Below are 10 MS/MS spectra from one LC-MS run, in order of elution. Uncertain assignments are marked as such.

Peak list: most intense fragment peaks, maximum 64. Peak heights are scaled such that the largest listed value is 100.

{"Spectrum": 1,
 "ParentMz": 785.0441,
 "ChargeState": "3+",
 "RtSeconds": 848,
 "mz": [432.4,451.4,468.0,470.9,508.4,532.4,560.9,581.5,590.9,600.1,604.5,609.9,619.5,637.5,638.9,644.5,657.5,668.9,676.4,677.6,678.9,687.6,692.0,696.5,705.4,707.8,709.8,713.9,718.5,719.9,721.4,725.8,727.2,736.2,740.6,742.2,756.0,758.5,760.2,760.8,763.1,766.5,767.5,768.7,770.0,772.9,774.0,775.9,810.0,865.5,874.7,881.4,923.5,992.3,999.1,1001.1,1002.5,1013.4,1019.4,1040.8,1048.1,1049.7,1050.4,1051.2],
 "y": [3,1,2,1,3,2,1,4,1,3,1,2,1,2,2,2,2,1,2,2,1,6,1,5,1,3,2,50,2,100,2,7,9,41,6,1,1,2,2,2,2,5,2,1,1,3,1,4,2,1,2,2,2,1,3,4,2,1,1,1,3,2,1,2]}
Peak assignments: y2 +GK[+304.2071] = 508.4, b5++ = 581.5, b6++ +G = 609.9, b3-H3PO4++ = 432.4, b5-H3PO4++ = 532.4
Possible peptides:
  [+304.2071]-K[+304.2071]GS[+79.9663]AEGSS[+79.9663]DEEGK[+304.2071] (confidence 65%)
  [+304.2071]-K[+304.2071]GS[+79.9663]AEGS[+79.9663]SDEEGK[+304.2071] (confidence 25%)
Positional isomers that this scan does not fully resolve.

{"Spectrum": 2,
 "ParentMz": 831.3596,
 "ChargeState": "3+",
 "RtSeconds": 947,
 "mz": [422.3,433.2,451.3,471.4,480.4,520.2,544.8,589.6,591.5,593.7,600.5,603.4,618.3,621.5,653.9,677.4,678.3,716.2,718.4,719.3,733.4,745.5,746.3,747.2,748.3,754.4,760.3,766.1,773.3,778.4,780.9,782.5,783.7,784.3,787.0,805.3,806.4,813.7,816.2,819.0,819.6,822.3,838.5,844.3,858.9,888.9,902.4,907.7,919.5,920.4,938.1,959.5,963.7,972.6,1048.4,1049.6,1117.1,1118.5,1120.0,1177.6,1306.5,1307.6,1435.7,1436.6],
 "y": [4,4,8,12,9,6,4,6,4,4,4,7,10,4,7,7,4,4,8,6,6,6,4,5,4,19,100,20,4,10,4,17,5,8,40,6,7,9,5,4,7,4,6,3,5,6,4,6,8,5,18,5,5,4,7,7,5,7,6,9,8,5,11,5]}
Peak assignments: y1 +K[+304.2071] = 451.3, y2 +S[+79.9663] = 618.3, y7++ = 593.7, y10++ +EEE = 787.0, b5 = 919.5, b6 +E = 1048.4, b7 +E = 1177.6, b8++ +E = 653.9, b9 +E = 1435.7, b9++ = 718.4, b13++ = 938.1, y2-H3PO4 = 520.2, y3-H3PO4 = 621.5, y6-H3PO4 = 959.5, y6-H3PO4++ = 480.4, y7-H3PO4++ = 544.8, y10-H2O++ = 778.4, b12-H3PO4++ = 838.5, b13-H3PO4++ = 888.9, b5 isotope = 920.4, b9 isotope = 1436.6
Possible peptides:
  [+304.2071]-VQEEEEEEEGS[+79.9663]NTS[+79.9663]K[+304.2071] (confidence 98%)

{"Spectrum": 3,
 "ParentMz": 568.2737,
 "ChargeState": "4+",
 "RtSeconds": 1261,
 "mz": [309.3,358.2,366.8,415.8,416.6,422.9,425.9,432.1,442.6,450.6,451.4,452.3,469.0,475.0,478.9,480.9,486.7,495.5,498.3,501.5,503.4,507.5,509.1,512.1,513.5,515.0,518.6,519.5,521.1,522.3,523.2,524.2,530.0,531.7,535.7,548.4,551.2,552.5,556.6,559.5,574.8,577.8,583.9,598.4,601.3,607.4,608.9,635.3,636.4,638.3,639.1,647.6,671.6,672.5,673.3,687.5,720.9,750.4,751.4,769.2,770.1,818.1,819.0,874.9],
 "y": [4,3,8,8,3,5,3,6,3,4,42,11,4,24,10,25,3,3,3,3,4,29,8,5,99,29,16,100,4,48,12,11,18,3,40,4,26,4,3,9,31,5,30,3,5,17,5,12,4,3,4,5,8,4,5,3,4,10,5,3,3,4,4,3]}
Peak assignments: y1 +K[+304.2071] = 451.4, y2 +A = 522.3, y3 +L = 635.3, y4 +D = 750.4, y8++ = 608.9, y10++ +GS[+79.9663] = 720.9, y10+++ = 480.9, y11+++ +D = 519.5, b2 +[+304.2071]-RS = 548.4, b10+++ = 507.5, b13+++ +DLA = 607.4, b4-H3PO4++ = 366.8, b6-H3PO4++ = 478.9, b7-H3PO4++ = 535.7, b10-H3PO4+++ or y10-H2O+++ = 475.0, b11-H3PO4+++ or y11-H2O+++ = 513.5, b13-H3PO4+++ or y12+++ = 574.8, b12+++ or b7++ = 583.9, y1 isotope = 452.3, y2 isotope = 523.2, y3 isotope = 636.4, y4 isotope = 751.4
Possible peptides:
  [+304.2071]-RSS[+79.9663]DGS[+79.9663]LSHEDLAK[+304.2071] (confidence 55%)
  [+304.2071]-RS[+79.9663]SDGS[+79.9663]LSHEDLAK[+304.2071] (confidence 35%)
  [+304.2071]-RSS[+79.9663]DGSLS[+79.9663]HEDLAK[+304.2071] (confidence 5%)
Positional isomers that this scan does not fully resolve.

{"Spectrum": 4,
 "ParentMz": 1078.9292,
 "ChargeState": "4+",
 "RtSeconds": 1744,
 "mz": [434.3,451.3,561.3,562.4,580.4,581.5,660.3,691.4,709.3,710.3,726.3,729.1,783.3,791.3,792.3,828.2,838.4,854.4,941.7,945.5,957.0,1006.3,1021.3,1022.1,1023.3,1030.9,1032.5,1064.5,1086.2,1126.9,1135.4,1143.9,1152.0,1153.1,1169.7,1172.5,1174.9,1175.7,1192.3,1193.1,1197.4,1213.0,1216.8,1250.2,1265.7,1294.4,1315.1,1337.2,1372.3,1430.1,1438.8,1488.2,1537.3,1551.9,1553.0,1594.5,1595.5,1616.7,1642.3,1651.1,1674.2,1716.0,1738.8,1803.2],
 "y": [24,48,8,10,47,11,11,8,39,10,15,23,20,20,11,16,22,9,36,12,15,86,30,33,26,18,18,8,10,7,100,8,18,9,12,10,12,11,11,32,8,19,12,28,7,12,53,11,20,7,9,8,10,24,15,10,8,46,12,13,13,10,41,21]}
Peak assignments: y1 +K[+304.2071] = 451.3, y2 +E = 580.4, y3 +E = 709.3, y4 +E = 838.4, y16++ = 1152.0, y17++ +E = 1216.8, y26+++ = 1174.9, b1 +[+304.2071]-E = 434.3, b3 +PE = 660.3, b4 +M = 791.3, b6 +PG = 945.5, b10++ = 729.1, b13++ +S[+79.9663]EE = 941.7, b14++ +E = 1006.3, b16++ +EE = 1135.4, b17++ +D = 1192.3, b18++ +D = 1250.2, b20++ +ED = 1372.3, b23++ +DDE = 1551.9, y2-H2O = 562.4, y3-H2O = 691.4, y6-H2O = 1064.5, b12-H3PO4++ = 828.2, b14-H3PO4++ = 957.0, b15-H3PO4++ = 1021.3, b16-H3PO4++ = 1086.2, b19-H3PO4++ = 1265.7, y2 isotope = 581.5, y3 isotope = 710.3, b4 isotope = 792.3
Possible peptides:
  [+304.2071]-EPEMPGPREES[+79.9663]EEEEEDDEDDDEEDEEEEK[+304.2071] (confidence 99%)

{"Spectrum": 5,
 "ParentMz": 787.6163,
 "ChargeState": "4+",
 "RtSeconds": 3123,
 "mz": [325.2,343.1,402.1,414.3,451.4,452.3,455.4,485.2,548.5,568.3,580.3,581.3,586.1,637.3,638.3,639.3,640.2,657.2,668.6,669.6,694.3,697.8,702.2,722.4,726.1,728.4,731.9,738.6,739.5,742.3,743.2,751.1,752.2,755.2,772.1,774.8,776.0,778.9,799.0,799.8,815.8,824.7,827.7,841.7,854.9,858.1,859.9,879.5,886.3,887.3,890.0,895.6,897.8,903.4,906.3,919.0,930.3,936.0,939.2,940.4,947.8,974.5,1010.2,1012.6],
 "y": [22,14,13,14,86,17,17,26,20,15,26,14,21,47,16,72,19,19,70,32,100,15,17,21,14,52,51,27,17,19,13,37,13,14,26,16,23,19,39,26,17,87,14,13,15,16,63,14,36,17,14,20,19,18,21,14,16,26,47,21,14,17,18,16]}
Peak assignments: y1 +K[+304.2071] = 451.4, y2 +E = 580.3, y3 +G = 637.3, y4 +G = 694.3, y16++ = 859.9, y17++ +A = 895.6, y18++ +S = 939.2, b4 = 343.1, b5 +A = 414.3, b6 +A = 485.2, b7 +T = 586.1, b8 +A = 657.2, b9 +A = 728.4, b11 +AS = 886.3, b19++ = 751.1, y14-H3PO4++ = 731.9, b8-H2O = 639.3, b22++ or b23-H3PO4++ = 906.3, y19++ or b24-H2O++ = 974.5, y1 isotope = 452.3, y3 isotope = 638.3, b8-H2O isotope = 640.2, b11 isotope = 887.3
Possible peptides:
  [+42.0106]-AASAAATAAASAATAASAASGS[+79.9663]PGSGEGSAGGEK[+304.2071] (confidence 85%)
  [+42.0106]-AASAAATAAASAATAASAAS[+79.9663]GSPGSGEGSAGGEK[+304.2071] (confidence 10%)
Positional isomers that this scan does not fully resolve.

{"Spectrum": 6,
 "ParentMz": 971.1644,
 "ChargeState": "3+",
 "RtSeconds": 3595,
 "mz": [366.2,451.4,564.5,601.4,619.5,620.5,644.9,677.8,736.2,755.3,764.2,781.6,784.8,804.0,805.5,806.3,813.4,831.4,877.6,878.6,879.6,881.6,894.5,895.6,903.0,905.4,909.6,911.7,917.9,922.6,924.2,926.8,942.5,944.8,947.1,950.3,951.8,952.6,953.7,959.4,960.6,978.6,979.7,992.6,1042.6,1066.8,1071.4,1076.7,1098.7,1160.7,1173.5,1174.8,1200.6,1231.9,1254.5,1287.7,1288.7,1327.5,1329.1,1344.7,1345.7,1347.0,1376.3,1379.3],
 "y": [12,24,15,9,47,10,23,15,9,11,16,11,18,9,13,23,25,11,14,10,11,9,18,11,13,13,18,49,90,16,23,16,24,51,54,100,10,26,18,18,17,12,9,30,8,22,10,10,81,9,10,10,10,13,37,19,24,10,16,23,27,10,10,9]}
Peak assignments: y1 +K[+304.2071] = 451.4, y2 +I = 564.5, y4 +EI = 806.3, y5 +A = 877.6, y6 +T = 978.6, y9 +PPD = 1287.7, y10 +G = 1344.7, y12++ +HQ = 805.5, y19++ = 1231.9, b7 = 1042.6, b11++ = 784.8, b19++ = 1174.8, y7-NH3 = 1076.7, b4-H3PO4 = 619.5, b6-H3PO4 = 831.4, b12-H2O++ = 804.0, b4-H3PO4 isotope = 620.5, y6 isotope = 979.7
Possible peptides:
  [+304.2071]-GSTS[+79.9663]PDLLM[+15.9949]HQGPPDTAEIIK[+304.2071] (confidence 75%)
  [+304.2071]-GS[+79.9663]TSPDLLM[+15.9949]HQGPPDTAEIIK[+304.2071] (confidence 15%)
  [+304.2071]-GST[+79.9663]SPDLLM[+15.9949]HQGPPDTAEIIK[+304.2071] (confidence 10%)
Positional isomers that this scan does not fully resolve.

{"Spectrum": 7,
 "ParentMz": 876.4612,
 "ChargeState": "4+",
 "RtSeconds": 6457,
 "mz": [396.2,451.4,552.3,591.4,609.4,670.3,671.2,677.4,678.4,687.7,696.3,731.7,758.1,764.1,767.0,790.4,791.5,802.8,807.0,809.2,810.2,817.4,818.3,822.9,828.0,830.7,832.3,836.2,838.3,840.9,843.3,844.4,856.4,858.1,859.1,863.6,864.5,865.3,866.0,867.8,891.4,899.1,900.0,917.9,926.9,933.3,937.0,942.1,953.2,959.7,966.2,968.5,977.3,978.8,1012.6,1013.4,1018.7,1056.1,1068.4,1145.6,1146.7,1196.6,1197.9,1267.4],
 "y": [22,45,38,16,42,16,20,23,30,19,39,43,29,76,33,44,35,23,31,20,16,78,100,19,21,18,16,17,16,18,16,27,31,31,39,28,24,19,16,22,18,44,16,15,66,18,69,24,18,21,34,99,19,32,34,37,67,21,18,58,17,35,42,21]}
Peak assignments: y1 +K[+304.2071] = 451.4, y2 +T = 552.3, y3 +G = 609.4, y4 +S = 696.3, b4 = 677.4, b5 +L = 790.4, b7 +YD = 1068.4, b8 +Q = 1196.6, b13++ = 891.4, b15++ +TA = 977.3, b16++ +A = 1012.6, b17++ +S = 1056.1, y3-H2O = 591.4
Possible peptides:
  [+304.2071]-SATLLYDQPLQVFTAASSS[+79.9663]SELLSGTK[+304.2071] (confidence 25%)
  [+304.2071]-SATLLYDQPLQVFTAASS[+79.9663]SSELLSGTK[+304.2071] (confidence 25%)
  [+304.2071]-SATLLYDQPLQVFTAASSSS[+79.9663]ELLSGTK[+304.2071] (confidence 25%)
  [+304.2071]-SATLLYDQPLQVFTAAS[+79.9663]SSSELLSGTK[+304.2071] (confidence 10%)
  none of these (confidence 15%)
Positional isomers that this scan does not fully resolve.

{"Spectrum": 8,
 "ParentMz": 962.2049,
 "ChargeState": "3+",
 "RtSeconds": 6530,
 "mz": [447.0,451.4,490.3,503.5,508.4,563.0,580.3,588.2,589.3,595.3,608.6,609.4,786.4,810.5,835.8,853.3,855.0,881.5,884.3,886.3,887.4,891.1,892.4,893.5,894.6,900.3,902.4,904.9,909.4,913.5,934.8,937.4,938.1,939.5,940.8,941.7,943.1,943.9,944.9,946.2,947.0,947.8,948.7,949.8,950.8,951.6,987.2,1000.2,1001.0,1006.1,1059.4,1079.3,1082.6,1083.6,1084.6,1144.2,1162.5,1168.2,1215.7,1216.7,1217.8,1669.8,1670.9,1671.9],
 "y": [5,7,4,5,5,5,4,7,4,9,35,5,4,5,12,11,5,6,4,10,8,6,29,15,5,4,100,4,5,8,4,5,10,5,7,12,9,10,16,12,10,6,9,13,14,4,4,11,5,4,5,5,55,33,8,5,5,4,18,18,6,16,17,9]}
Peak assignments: y1 +K[+304.2071] = 451.4, y2 +G = 508.4, y3 +S = 595.3, y6 +PSI = 892.4, y9 +PIL = 1215.7, y9++ = 608.6, y13++ = 853.3, y14++ +P = 902.4, y16++ +PV = 1000.2, b5 = 886.3, b7 +PV = 1082.6, b12 = 1669.8, b12++ = 835.8, y2-H2O = 490.3, b12-H3PO4++ = 786.4, y6 isotope = 893.5, b7 isotope = 1083.6, b12 isotope = 1670.9
Possible peptides:
  [+304.2071]-EEPPEPVPS[+79.9663]PIIPILPSISGK[+304.2071] (confidence 99%)

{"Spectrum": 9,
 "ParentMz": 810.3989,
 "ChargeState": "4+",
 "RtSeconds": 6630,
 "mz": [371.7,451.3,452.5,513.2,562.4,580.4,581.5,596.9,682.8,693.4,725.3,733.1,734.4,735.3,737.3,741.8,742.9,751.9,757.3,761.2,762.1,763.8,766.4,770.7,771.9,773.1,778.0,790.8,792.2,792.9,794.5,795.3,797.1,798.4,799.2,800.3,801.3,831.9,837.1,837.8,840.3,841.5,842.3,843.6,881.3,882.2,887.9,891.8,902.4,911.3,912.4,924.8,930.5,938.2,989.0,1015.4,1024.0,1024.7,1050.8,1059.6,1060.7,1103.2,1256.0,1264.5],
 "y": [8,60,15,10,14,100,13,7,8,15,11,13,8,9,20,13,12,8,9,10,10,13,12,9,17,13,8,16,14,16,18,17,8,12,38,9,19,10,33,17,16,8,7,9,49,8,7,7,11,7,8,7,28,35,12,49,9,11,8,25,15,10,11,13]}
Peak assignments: y1 +K[+304.2071] = 451.3, y2 +E = 580.4, y3 +L = 693.4, y8++ = 596.9, y10++ +TA = 682.8, y14++ = 912.4, b11++ = 837.1, b12++ +M = 902.4, b13++ +A = 938.2, b15++ +TA = 1024.0, b16++ +A = 1059.6, b17++ +S = 1103.2, y2-H2O = 562.4, y5-NH3 = 930.5, b20-H2O++ = 1264.5, y2 isotope = 581.5
Possible peptides:
  [+304.2071]-LC[+57.0215]YVALDFEQEMATAASSSS[+79.9663]LEK[+304.2071] (confidence 50%)
  [+304.2071]-LC[+57.0215]YVALDFEQEMATAASSS[+79.9663]SLEK[+304.2071] (confidence 20%)
  [+304.2071]-LC[+57.0215]YVALDFEQEMATAASS[+79.9663]SSLEK[+304.2071] (confidence 10%)
  [+304.2071]-LC[+57.0215]YVALDFEQEMATAAS[+79.9663]SSSLEK[+304.2071] (confidence 5%)
Positional isomers that this scan does not fully resolve.

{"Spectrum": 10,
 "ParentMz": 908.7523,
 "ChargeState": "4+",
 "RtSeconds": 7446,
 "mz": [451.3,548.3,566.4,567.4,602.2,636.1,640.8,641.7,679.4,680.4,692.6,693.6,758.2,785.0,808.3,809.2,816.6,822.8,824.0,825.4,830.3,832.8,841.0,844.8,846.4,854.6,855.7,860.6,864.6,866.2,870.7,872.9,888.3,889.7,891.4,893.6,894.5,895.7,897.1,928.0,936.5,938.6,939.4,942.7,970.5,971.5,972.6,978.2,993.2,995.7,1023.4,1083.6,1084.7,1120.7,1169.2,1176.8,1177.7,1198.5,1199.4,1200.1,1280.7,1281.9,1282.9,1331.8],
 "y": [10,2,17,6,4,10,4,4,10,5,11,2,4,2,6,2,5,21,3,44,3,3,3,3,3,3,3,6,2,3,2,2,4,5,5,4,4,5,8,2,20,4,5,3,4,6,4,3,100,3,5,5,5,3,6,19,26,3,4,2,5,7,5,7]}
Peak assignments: y1 +K[+304.2071] = 451.3, y2 +D = 566.4, y3 +L = 679.4, y5 +YE = 971.5, y8 +PIV = 1280.7, y12++ = 825.4, y14++ +NL = 938.6, b5 = 854.6, b9++ = 636.1, b10++ +I = 692.6, b12++ +ME = 822.8, b14++ +LN = 936.5, b19++ = 1176.8, y2-H2O = 548.3, y2 isotope = 567.4, y3 isotope = 680.4, y5 isotope = 972.6
Possible peptides:
  [+304.2071]-HLEGLSEEAIMELNLPTGIPIVYELDK[+304.2071] (confidence 99%)

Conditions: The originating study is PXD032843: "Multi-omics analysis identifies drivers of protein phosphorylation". The sample derives from Mus musculus. The sample: strain: Collaborative Cross strains (mixed in multiplex); material: kidney; treatment: fasted 6 hours; extract: Fe-NTA phosphopeptide enrichment; multiplexed samples: male and female mice of 58 Collaborative Cross strains plus pooled reference. The digestion used Lys-C. The experiment used CID for fragmentation. MS2 resolution: low (0.5 m/z tolerance).